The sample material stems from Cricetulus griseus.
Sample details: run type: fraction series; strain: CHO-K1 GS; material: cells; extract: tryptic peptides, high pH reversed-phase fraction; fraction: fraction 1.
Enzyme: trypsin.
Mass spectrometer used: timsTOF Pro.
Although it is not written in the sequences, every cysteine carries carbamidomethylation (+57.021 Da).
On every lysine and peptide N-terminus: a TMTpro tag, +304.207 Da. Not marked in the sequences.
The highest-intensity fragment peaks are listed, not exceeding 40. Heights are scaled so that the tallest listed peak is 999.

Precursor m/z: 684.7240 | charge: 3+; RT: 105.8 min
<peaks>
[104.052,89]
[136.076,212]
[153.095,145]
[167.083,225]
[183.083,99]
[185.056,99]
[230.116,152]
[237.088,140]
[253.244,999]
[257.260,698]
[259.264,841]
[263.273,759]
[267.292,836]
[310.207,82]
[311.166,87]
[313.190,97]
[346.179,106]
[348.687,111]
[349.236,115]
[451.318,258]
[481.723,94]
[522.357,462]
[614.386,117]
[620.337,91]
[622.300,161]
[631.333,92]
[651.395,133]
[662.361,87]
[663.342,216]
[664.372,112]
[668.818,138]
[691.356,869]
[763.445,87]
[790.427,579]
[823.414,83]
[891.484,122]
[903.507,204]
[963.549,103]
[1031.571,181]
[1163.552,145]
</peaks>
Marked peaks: 451.318 is y1 | 522.357 is y2 | 651.395 is y3 | 691.356 is b3 | 790.427 is b4 | 903.507 is b5 | 1031.571 is b6 | 891.484 is y5-NH3
Suggested sequence: EQEVLQLQEEAK
Confidence in the match: confident
Modifications: only the fixed ones; Calculated monoisotopic mass: 2051.1396 Da; Precursor error: +5.2 ppm; Explained intensity: 27%; Residues the ladder does not order: E1-E3, L7-E9